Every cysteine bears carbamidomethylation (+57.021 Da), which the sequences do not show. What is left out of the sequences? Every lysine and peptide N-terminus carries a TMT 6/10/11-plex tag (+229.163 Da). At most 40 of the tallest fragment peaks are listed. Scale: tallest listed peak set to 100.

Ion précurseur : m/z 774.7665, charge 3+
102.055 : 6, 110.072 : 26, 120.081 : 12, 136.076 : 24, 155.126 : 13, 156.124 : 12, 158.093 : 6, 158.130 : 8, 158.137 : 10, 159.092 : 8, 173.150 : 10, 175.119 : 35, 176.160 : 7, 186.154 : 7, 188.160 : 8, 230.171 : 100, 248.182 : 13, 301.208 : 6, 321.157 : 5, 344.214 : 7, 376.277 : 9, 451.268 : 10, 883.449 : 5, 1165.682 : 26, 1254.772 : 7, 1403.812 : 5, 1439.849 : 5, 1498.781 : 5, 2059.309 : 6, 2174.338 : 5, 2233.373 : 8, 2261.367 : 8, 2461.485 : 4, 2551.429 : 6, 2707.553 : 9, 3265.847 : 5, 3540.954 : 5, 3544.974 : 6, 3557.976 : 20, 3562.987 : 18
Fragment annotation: 376.277 y1, 1439.849 y7, 344.214 b1, 883.449 b6, 102.055 imm(E), 110.072 imm(H), 120.081 imm(F), 159.092 imm(W), 230.171 cleaved tag
First choice: NIHSSDWPKFFEK - strong
PTMs: only the fixed ones
Calculated mass: 2321.2777 Da
Precursor mass error: -0.0 ppm
Explained intensity: 36%
Backbone bonds with an ion: 3 of 12
Protein match: RNA transcription, translation and transport factor protein (RTRAF, Q9Y224)
Location: 50-62
Protein's organism: Homo sapiens
Stretches of unproven order: I2-D6, W7-E12

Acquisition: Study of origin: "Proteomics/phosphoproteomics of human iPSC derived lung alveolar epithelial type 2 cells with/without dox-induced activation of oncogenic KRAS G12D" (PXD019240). The analysed material came from Homo sapiens. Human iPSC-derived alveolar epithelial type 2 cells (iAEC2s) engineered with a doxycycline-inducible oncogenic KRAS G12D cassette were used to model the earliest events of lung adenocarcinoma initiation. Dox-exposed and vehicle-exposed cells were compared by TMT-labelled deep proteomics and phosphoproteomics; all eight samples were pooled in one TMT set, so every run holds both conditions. Sample details: strain: iPSC line with NKX2-1 GFP and SFTPC tdTomato reporters; material: iPSC-derived alveolar epithelial type 2 cells; genotype: doxycycline-inducible KRAS G12D in AAVS1; extract: whole proteome; tmt mix: doxycycline vs vehicle. Protein digestion was performed with trypsin. These spectra were measured on Q Exactive HF-X. Multiply charged fragments may be listed at their singly charged m/z, since the data were charge-deconvoluted.